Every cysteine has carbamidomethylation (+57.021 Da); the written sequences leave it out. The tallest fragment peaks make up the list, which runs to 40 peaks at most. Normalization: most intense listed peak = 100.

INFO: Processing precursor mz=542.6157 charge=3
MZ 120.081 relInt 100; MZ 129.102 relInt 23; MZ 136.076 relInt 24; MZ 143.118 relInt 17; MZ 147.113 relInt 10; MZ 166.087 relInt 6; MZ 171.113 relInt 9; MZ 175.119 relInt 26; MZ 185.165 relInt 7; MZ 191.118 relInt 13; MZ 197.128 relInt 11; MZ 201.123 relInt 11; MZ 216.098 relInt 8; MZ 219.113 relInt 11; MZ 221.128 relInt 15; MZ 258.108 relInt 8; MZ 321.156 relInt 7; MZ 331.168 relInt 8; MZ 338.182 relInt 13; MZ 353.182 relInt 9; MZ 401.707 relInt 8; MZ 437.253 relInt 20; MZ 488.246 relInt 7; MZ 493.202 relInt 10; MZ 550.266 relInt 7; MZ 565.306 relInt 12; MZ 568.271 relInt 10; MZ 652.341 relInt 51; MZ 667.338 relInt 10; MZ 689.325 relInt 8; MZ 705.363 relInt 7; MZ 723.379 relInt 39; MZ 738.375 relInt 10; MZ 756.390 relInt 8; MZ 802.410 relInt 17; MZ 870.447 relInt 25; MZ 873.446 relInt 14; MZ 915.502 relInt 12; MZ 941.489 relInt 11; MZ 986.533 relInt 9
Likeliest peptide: QIQESVAFASQVYR
P(correct): 99%
Molecular formula: C72H112N20O23
Share of listed intensity explained: 71%
Cleavages seen: 8 of 13
From protein: Ankyrin-2 (Ank2, Q8C8R3)
Protein's organism: Mus musculus
Neutral mass: 1624.825 Da
Stretches of unproven order: Q1-V6
Peak labels:
- imm. F, 120.081
- imm. Y, 136.076
- VA-28 internal, 143.118
- VA internal, 171.113
- y1, 175.119
- AF-28 internal, 191.118
- SQ internal, 216.098
- AF internal, 219.113
- QE internal, 258.108
- y2-17, 321.156
- y2, 338.182
- b3-17, 353.182
- y3, 437.253
- y4, 565.306
- b5-18, 568.271
- y5, 652.341
- b6-18, 667.338
- y6-18, 705.363
- y6, 723.379
- b7-18, 738.375
- b7, 756.390
- y7, 870.447
- y8, 941.489

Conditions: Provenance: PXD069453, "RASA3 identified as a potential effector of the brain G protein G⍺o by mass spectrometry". Origin (species): Mus musculus. Recorded for this sample: material: whole brain lysate immunoprecipitate; treatment: control IgG IP; extract: gel plug in-gel tryptic digest. Cleavage enzyme: trypsin. Spectra were acquired on Q Exactive Plus.